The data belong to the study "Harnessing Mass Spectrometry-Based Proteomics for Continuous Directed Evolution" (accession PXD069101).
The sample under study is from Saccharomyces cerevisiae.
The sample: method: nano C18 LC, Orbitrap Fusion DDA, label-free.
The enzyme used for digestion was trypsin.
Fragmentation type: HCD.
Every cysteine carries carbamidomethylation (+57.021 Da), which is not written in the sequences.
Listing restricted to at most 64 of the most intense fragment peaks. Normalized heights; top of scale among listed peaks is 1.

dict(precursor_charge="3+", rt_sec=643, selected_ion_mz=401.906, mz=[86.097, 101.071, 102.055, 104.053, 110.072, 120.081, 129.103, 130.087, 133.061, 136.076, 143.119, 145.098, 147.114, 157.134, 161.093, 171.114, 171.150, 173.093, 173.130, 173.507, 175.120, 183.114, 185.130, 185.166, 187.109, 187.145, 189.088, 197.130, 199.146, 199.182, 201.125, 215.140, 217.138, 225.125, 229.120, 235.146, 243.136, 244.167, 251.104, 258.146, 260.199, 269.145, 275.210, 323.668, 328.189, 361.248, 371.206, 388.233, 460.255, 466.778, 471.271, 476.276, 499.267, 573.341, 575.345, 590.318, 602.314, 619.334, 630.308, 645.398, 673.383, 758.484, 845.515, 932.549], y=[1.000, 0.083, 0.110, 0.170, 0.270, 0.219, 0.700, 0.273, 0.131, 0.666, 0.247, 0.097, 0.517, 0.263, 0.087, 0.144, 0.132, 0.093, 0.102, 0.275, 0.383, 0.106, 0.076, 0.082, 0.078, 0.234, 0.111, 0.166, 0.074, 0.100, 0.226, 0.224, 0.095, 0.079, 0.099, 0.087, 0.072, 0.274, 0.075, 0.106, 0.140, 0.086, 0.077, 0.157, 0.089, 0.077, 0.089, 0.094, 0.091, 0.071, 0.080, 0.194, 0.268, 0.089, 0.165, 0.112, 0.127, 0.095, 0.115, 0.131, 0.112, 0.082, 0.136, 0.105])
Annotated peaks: {"147.11": "y1", "275.21": "y2", "645.40": "y5", "758.48": "y6", "845.52": "y7", "932.55": "y8", "466.78": "y8++", "171.11": "b2", "129.10": "y1-H2O", "130.09": "y1-NH3", "143.12": "a2", "244.17": "a3", "86.10": "imm. L/I", "101.07": "imm. Q", "102.06": "imm. E"}
First choice: VATSSLEQLKK
Posterior probability: 99%
Other contenders: none in contention
Modifications: none
Formula: C52H94N14O18
Calculated mass: 1202.6871 Da
Share of listed intensity explained: 36%
Taxon: Saccharomyces cerevisiae
Observed mass: 1202.696 Da
Stretches of unproven order: V1-A2, E7-L9